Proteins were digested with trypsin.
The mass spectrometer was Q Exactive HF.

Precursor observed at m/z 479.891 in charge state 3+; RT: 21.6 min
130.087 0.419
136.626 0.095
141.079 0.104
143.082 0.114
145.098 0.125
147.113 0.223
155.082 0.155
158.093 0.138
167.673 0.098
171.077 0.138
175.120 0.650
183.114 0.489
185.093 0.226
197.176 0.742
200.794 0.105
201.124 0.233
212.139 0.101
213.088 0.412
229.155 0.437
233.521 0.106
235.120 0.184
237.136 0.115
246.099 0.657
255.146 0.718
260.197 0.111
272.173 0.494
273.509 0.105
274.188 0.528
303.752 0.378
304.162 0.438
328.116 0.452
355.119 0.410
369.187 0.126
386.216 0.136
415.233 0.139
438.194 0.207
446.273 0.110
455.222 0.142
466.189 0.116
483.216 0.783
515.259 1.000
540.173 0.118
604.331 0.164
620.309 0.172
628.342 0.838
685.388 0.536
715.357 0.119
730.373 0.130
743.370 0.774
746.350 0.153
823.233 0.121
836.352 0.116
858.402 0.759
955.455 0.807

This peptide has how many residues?
Residue count: 12.

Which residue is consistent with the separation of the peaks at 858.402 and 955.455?
Peak-to-peak difference 97.053; matches proline (P), residue mass 97.053.

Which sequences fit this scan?
1. KGC(cam)HPDDIENPR, 99%

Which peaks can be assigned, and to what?
y4 at 515.259, y5 at 628.342, y8 at 955.455, b4 at 483.216, y6 at 743.370, y7 at 858.402, y2-NH3 at 255.146, y1 at 175.120, y2 at 272.173, internal PDD at 328.116, internal PD at 213.088, internal GC(cam)H at 355.119, internal PD-CO at 185.093, internal HP at 235.120, a4 at 455.222, y1-NH3 at 158.093, y3 at 386.216, y3-NH3 at 369.187, b4-NH3 at 466.189

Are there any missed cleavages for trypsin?
The chain stayed uncut after K1, which makes 1.

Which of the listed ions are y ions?
y1, y2, y3, y4, y5, y6, y7 and y8.

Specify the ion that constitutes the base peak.
Ion: y4. m/z: 515.259. Corresponds to the last 4 residues (ENPR), charge 1+.

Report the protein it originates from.
Integrin beta (ITGB1, A0A9L0TG92), residues 94 to 105.